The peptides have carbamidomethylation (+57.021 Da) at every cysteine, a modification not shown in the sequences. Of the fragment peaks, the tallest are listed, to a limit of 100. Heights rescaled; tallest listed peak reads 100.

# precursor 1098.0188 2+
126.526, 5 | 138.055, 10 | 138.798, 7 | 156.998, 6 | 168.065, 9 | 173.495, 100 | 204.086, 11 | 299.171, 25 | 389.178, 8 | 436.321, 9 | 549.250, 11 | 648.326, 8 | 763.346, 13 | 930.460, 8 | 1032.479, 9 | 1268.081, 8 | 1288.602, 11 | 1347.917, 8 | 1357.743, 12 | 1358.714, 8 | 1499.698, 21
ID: LGQYSFPNPEWLDVSEDAK (strong, 90%)
PTMs: none; Intensity explained: 32%; Bond coverage: 6 of 18; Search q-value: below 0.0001; Protein's organism: Mus musculus; Neutral mass: 2194.023 Da; Residues the ladder does not order: L1-Q3, Y4-F6, P7-N8, P9-L12, S15-K19
Peak assignments: 299.171 -> b3; 549.250 -> y5; 648.326 -> y6; 763.346 -> y7; 1032.479 -> y18-H2O++; 1288.602 -> y11; 1499.698 -> y13

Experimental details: organism=Mus musculus. Proteolytic enzyme: trypsin. Fragmentation was carried out by HCD, with Orbitrap Fusion Lumos as the instrument.